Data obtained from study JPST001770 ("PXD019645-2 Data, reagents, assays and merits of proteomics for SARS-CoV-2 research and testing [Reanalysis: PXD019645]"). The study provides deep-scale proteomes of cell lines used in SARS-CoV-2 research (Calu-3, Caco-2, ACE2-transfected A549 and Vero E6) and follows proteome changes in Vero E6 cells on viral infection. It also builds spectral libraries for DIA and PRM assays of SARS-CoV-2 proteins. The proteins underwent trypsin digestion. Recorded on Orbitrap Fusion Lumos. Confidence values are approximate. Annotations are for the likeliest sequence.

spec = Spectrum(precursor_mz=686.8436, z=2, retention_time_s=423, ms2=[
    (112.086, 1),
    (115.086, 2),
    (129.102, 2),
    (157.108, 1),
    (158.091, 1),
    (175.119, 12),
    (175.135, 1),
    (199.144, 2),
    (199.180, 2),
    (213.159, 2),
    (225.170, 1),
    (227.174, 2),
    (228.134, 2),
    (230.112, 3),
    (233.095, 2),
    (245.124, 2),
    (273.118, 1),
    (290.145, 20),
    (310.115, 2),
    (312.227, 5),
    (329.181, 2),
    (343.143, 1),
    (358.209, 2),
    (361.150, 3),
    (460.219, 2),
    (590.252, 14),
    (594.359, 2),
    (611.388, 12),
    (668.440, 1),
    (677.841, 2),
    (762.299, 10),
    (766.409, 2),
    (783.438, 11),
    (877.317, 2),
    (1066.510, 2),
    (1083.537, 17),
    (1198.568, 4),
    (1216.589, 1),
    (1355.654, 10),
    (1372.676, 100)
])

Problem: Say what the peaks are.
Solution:
immonium R-NH3: 112.09
y1-H2O: 157.11
y1-NH3: 158.09
y1: 175.12
int(LL-CO): 199.18
int(LL): 227.17
y2-NH3: 273.12
y2: 290.15
y6: 590.25
b5-NH3: 594.36
b5: 611.39
p-H2O++: 677.84
y8: 762.30
b7-NH3: 766.41
b7: 783.44
y9: 877.32
b11-NH3: 1066.51
b11: 1083.54
b12: 1198.57
y12: 1216.59
p: 1372.68

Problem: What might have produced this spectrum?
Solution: RLLIDGDGAGDDR
Reliability: 99%
Runners-up: none in contention

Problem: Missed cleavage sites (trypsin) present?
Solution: 1 skipped, after R1.

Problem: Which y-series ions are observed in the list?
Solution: y1, y2, y6, y8, y9 and y12.

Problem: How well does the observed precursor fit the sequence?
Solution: The calculated m/z equals 686.8444; accordingly, the error equals -1.2 ppm.